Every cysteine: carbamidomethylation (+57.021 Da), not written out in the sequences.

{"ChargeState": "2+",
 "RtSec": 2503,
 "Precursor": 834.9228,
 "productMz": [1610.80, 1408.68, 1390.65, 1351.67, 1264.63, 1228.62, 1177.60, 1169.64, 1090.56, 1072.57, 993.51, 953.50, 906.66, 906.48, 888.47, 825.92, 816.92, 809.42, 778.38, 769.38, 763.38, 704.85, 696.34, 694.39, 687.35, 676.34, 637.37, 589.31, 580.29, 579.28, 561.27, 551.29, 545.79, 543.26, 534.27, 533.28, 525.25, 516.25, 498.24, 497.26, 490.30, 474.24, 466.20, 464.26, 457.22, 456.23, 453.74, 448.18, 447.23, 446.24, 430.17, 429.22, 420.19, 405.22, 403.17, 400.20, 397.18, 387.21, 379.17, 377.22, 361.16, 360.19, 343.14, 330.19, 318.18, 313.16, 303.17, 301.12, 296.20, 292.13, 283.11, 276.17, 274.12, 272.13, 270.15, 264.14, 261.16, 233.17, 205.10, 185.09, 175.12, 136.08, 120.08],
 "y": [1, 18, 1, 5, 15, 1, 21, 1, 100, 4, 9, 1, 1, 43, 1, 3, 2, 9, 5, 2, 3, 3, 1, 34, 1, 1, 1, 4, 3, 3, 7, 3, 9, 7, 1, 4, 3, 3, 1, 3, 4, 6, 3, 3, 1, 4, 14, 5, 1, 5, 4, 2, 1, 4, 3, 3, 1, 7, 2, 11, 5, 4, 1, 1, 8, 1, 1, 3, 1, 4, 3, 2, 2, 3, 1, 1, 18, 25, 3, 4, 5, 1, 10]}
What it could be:
1) IFGSSSPSPN(+0.98)GFITTR, 0.99
PTMs: deamidation on N10 | Calculated monoisotopic mass: 1667.8155 Da | Mass error: +9.3 ppm | Share of listed intensity explained: 83% | From protein: C-type lectin domain family 5 member A (CLEC5A, Q9NY25) | Protein's organism: Homo sapiens | Neutral mass: 1667.831 Da | Order not fixed by the main ion series: none
Annotation:
120.08	immonium F
175.12	y1
185.09	int(SP)
205.10	int(FG)
233.17	a2
261.16	b2
272.13	int(SSP)
274.12	int(FGS-18)
276.17	y2
292.13	int(FGS)
318.18	b3
360.19	y3-17
377.22	y3
379.17	int(FGSS)
387.21	b4-18
397.18	int(PSPN(+0.98))
405.22	b4
453.74	y8^2
474.24	b5-18
490.30	y4
497.26	y9^2
545.79	y10^2
551.29	a6
561.27	b6-18
579.28	b6
580.29	y11-18^2
589.31	y11^2
637.37	y5
676.34	b7
694.39	y6
696.34	y14-17^2
704.85	y14^2
769.38	y15-18^2
778.38	y15^2
809.42	y7
825.92	prec-18^2
888.47	y8-18
906.48	y8
993.51	y9
1090.56	y10
1177.60	y11
1264.63	y12
1351.67	y13
1408.68	y14

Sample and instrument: Organism: Homo sapiens. Fragmented by HCD.